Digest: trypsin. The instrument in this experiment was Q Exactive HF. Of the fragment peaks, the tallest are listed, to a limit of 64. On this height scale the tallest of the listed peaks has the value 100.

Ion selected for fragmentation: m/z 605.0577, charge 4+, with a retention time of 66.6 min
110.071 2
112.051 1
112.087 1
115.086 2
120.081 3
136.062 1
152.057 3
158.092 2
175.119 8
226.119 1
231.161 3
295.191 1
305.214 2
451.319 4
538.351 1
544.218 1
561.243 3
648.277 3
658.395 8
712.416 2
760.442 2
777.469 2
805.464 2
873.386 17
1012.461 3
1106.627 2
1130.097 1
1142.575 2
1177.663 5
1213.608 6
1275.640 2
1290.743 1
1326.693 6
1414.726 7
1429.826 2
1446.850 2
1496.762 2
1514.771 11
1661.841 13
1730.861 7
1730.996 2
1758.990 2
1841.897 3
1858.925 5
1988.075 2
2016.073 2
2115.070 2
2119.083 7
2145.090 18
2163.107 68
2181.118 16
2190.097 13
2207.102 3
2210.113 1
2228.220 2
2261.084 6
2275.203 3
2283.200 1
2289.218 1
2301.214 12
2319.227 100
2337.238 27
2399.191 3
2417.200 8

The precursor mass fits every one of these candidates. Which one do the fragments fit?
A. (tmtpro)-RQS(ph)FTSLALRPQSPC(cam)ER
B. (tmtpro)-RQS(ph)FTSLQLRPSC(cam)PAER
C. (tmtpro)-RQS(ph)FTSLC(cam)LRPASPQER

A
Matching b and y ions: 12 for A, 7 for B and 8 for C.

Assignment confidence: 85%
Other possibilities: (tmtpro)-RQSFTS(ph)LALRPQSPC(cam)ER - 10%
Peak identities (best match): 112.087 immonium R-NH3, 120.081 immonium F, 158.092 y1-NH3, 175.119 y1, 231.161 b1²⁺, 295.191 b2²⁺, 305.214 tag ion, 544.218 y4-NH3, 561.243 y4, 648.277 y5, 658.395 b3-H3PO4, 805.464 b4-H3PO4, 873.386 y7, 1012.461 y8-NH3, 1106.627 b7-H3PO4, 1142.575 y9, 1177.663 b8-H3PO4, 1213.608 y10, 1275.640 b8, 1290.743 b9-H3PO4, 1326.693 y11, 1446.850 b10-H3PO4, 1496.762 y13-H2O, 1514.771 y13, 1661.841 y14, 1730.861 y15-H3PO4, 1758.990 b13-H3PO4, 1858.925 y16-H3PO4, 2016.073 b15-H3PO4, 2417.200 parent